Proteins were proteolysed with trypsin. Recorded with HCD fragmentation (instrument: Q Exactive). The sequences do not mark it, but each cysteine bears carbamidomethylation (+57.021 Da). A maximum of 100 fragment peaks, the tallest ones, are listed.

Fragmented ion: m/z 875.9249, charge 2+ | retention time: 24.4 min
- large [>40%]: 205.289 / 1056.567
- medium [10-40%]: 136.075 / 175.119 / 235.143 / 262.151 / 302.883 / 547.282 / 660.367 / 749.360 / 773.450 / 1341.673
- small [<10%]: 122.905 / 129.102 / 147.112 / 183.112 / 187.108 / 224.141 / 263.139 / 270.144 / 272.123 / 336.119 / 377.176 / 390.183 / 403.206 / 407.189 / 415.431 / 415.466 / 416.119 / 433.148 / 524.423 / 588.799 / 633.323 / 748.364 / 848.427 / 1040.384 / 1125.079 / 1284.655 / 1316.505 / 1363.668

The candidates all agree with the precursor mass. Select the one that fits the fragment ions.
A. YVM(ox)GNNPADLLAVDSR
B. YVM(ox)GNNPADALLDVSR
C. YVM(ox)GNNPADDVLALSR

A. Counting the matched b and y ions gives 10 for A, 7 for B and 7 for C.

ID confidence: 99%
Fragment ions: y1 at 175.119; y2 at 262.151; y3 at 377.176; y5 at 547.282; y6 at 660.367; y7 at 773.450; y10 at 1056.567; y12 at 1284.655; y13 at 1341.673; b2 at 263.139; a2 at 235.143; internal-M(ox)GNN at 433.148; immonium Y at 136.075